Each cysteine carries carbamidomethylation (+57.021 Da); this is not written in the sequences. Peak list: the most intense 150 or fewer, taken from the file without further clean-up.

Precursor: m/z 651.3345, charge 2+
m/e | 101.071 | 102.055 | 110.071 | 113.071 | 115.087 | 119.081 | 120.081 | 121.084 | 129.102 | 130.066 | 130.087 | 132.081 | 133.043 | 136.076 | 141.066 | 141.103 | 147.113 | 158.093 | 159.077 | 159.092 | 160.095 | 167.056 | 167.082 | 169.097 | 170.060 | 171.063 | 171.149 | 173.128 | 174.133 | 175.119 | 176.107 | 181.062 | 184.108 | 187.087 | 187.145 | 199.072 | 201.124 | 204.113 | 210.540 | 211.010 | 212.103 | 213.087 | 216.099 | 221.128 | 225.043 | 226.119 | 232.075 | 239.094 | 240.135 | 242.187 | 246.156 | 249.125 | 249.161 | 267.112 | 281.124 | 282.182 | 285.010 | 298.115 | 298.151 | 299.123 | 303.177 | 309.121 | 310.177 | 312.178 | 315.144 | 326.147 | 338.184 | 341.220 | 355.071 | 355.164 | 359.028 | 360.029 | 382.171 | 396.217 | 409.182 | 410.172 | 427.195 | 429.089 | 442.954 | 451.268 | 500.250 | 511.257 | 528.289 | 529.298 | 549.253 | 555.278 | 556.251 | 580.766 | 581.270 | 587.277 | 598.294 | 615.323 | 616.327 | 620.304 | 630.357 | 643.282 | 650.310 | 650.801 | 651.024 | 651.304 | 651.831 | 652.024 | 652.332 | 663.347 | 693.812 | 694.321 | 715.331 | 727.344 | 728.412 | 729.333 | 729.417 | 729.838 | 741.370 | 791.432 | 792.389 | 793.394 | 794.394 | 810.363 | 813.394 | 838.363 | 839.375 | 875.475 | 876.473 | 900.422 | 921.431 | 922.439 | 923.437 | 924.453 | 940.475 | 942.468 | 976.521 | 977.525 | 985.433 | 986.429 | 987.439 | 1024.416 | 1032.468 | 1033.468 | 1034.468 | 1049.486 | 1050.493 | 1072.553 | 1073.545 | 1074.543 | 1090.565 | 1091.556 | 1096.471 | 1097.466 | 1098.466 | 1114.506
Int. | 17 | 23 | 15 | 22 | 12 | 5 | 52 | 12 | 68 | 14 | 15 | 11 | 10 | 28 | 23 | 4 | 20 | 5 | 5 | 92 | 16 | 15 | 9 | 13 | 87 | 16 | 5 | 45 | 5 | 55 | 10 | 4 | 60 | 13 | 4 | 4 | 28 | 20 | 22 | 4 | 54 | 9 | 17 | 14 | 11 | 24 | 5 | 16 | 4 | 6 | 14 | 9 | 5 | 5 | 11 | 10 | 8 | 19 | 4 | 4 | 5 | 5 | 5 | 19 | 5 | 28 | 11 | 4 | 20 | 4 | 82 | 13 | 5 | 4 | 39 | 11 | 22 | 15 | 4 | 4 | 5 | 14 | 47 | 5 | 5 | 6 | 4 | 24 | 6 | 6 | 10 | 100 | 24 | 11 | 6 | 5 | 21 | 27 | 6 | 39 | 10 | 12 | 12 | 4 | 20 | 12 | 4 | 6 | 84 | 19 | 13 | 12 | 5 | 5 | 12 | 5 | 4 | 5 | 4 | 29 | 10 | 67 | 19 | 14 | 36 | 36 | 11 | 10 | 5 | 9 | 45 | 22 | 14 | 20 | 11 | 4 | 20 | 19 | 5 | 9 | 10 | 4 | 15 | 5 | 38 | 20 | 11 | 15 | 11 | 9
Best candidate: [+26.0157]-NANTFISPQQR (90%)
Calculated mass: 1300.6524 Da
Precursor error: +1.6 ppm
Share of listed intensity explained: 35%
Bond coverage: 9 of 10
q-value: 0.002
Measured neutral mass: 1300.654 Da
What each peak is: Q immonium (101.071) | a1 (113.071) | F immonium (120.081) | F immonium M+1 (121.084) | b1 (141.066) | y1-NH3 (158.093) | y1 (175.119) | a2 (184.108) | b2 (212.103) | a3 (298.151) | y2 (303.177) | b3-NH3 (309.121) | b3 (326.147) | b4-H2O (409.182) | b4-NH3 (410.172) | b4 (427.195) | y4 (528.289) | b5-H2O (556.251) | y5-NH3 (598.294) | y5 (615.323) | y5 M+1 (616.327) | y6 (728.412) | y6 M+1 (729.417) | y7 (875.475) | y7 M+1 (876.473) | y8 (976.521) | y8 M+1 (977.525) | y9-H2O (1072.553) | y9-NH3 (1073.545) | y9-NH3 M+1 (1074.543) | y9 (1090.565)

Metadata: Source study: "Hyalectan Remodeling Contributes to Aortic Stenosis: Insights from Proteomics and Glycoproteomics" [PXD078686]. This one is from Homo sapiens. The sample: material: aortic valve leaflet; extract: 4 M guanidine hydrochloride extract (core matrisome), deglycosylated. Digest: trypsin. Acquisition: HCD on Q Exactive HF.